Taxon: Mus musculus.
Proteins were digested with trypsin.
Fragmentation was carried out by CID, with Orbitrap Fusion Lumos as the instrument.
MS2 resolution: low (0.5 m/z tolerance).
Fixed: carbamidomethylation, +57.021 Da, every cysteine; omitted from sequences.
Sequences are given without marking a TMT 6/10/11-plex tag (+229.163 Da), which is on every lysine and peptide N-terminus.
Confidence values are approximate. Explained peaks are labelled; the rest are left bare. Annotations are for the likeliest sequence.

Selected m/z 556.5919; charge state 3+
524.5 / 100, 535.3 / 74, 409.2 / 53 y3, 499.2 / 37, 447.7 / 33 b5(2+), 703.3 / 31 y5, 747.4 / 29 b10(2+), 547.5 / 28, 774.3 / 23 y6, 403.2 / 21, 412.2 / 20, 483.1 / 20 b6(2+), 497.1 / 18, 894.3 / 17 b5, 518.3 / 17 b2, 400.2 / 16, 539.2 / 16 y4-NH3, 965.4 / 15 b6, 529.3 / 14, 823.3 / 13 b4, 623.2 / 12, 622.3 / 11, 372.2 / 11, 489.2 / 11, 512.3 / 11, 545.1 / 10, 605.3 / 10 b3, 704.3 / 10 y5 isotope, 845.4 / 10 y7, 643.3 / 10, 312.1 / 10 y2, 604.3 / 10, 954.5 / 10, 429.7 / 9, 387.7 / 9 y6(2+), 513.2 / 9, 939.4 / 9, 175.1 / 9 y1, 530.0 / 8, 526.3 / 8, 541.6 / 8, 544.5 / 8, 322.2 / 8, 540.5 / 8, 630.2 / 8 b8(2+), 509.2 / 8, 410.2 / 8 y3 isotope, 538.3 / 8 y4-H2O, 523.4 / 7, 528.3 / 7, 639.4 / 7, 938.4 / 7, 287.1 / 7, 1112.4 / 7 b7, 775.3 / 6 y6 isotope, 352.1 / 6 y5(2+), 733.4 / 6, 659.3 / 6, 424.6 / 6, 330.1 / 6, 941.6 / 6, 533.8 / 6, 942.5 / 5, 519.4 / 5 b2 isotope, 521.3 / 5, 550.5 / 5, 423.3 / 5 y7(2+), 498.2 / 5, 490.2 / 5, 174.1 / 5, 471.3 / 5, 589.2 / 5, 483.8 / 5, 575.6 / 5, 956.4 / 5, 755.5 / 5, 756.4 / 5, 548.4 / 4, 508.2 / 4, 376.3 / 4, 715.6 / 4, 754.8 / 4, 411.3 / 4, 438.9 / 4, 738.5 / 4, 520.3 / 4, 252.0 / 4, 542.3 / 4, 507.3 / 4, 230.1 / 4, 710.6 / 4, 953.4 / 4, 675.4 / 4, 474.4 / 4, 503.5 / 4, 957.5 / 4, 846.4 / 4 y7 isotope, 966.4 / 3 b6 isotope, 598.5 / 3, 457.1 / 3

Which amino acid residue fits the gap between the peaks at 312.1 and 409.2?
Gap: 97.1 | Match: proline (P) | Residue mass: 97.1

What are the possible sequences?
{"CQSW[Dioxidation]AAM[Oxidation]FPHR": "fairly confident, 90%"}

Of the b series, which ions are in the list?
b2, b3, b4, b5, b6, b7, b8 and b10.

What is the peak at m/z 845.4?
Peak at m/z 845.4, assigned y7: the last 7 residues (AAMFPHR), charge 1+.

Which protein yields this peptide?
Plasminogen (Plg, P20918), residues 398 to 408.